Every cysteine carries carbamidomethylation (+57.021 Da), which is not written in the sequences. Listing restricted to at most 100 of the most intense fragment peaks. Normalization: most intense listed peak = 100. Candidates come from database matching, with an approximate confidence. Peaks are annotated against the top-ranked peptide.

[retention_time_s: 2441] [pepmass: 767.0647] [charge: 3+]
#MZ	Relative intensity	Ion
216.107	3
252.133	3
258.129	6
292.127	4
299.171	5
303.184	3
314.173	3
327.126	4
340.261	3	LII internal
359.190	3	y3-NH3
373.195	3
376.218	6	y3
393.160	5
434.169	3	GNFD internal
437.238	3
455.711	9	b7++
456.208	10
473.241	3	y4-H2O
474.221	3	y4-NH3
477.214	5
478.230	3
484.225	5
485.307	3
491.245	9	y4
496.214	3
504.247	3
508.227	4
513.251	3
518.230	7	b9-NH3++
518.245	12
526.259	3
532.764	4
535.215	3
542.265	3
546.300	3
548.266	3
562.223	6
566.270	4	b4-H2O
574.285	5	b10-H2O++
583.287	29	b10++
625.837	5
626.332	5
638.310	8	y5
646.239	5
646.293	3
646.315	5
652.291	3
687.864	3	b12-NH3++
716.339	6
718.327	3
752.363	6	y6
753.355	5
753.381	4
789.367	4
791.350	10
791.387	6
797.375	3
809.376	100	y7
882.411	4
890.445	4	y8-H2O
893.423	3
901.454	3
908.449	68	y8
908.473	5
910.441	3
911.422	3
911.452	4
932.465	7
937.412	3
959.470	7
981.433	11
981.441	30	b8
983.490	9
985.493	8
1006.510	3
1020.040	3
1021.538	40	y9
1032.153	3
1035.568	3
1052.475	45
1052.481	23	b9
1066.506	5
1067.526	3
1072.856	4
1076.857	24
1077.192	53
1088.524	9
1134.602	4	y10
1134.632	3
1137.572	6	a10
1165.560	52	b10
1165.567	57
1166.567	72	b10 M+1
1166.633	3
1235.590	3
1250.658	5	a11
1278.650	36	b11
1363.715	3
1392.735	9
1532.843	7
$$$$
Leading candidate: TYYRPDNAALIIVGNFDQTK (near certain)
Modified residues: none
Monoisotopic mass: 2298.1644 Da
Mass error: +3.4 ppm
Explained intensity: 52%
Bond coverage: 11 of 19
Source protein: Peptidase, M16 family (CCNA_03699, A0A0H3CC94)
Protein's organism: Caulobacter vibrioides
Neutral mass: 2298.172 Da
Residues whose order the peaks leave open: T1-N7, Q18-K20

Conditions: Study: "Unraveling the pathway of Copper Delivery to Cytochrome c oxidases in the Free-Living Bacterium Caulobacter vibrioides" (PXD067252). Origin (species): Caulobacter vibrioides NA1000. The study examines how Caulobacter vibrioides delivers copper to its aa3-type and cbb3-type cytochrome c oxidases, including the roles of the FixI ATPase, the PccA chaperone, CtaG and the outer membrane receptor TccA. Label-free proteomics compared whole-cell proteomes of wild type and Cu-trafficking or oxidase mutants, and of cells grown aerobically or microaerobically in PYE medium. Experimental condition: strain: NA1000; material: whole cells. Enzymatic digestion was performed using trypsin. MS instrument: timsTOF Pro.